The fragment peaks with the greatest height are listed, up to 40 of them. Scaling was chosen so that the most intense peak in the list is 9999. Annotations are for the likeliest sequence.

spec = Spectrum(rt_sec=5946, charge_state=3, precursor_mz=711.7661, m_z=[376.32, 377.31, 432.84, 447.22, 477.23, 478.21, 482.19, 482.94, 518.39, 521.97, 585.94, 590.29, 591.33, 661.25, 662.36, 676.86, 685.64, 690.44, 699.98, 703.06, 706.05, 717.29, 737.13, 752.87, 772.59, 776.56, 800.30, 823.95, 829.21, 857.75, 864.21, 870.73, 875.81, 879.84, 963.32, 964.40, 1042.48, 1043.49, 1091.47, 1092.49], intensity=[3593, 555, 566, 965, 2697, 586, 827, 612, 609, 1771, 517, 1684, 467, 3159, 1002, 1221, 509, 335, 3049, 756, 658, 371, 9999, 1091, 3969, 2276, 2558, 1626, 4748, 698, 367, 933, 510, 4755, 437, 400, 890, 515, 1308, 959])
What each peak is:
376.32: y1+
477.23: y2+
590.29: y3+
661.25: y4+
1042.48: y8+
521.97: y8++
717.29: b4+
963.32: b6+
482.19: b6++
1091.47: b7+
737.13: b11++
772.59: b12++
829.21: b13++
879.84: b14++
699.98: y11-H2O++
377.31: y1+ 13C
478.21: y2+ 13C
591.33: y3+ 13C
662.36: y4+ 13C
1043.49: y8+ 13C
1092.49: b7+ 13C
Putative IDs:
  [TMT6plex]-FLQVFVQPANVAITK[TMT6plex] 99%
Precursor error: +0.1 ppm
Cleavages seen: 7 of 14
Source protein: Rho GTPase-activating protein 39 (Arhgap39, P59281)

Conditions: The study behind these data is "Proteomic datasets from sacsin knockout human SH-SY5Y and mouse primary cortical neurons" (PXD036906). The sample was obtained from Mus musculus. Digestion: trypsin. Fragmented using CID. Expect fragment mass errors of up to 0.5 m/z.